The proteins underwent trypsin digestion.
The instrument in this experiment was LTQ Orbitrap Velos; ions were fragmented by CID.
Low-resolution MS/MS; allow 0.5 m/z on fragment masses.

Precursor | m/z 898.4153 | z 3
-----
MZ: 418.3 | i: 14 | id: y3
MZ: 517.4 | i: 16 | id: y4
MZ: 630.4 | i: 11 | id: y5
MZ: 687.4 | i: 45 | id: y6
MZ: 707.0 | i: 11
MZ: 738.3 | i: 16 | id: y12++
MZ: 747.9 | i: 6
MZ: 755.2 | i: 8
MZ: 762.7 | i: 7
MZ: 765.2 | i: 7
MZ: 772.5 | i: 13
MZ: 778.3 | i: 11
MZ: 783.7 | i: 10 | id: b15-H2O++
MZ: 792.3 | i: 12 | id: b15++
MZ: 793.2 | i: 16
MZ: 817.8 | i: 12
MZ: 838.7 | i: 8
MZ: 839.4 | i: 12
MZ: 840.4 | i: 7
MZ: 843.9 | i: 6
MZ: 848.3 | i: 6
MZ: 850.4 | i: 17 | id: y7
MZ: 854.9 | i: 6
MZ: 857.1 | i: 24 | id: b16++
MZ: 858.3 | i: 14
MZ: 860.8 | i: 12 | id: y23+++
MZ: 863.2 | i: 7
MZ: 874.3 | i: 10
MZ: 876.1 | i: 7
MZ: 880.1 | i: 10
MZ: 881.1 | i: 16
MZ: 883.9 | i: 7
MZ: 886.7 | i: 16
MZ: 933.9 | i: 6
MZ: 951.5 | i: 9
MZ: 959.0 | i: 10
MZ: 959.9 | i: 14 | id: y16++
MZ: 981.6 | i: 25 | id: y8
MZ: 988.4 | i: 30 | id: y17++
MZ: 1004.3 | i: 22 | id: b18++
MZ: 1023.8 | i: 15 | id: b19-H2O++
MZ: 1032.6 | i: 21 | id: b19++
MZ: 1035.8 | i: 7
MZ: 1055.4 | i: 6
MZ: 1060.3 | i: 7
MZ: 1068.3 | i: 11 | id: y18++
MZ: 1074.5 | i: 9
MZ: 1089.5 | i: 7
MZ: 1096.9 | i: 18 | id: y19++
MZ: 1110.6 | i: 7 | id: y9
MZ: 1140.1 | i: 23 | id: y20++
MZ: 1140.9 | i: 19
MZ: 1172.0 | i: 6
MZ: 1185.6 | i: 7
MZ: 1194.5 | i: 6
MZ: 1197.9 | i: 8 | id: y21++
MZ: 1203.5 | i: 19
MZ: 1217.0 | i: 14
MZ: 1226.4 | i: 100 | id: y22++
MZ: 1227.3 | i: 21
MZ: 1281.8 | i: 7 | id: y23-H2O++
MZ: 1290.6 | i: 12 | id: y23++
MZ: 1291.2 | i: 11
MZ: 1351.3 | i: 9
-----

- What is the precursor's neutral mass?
  It comes to 2692.224 Da, via (m/z − 1.00728) × 3.

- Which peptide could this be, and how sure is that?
    IEGDSGC[Carbamidomethyl]GTTLQHNLEMYGIVENR, probability 99%

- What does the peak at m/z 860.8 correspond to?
  The peak at m/z 860.8 is assigned to y23+++, which represents the last 23 residues (EGDSGCGTTLQHNLEMYGIVENR), charge 3+.

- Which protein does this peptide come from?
  Tyrosinase ustQ like protein (BN1723_015782, A0A0G4N2N6), residues 297 to 320; the same sequence is also encoded elsewhere (other genes: 1).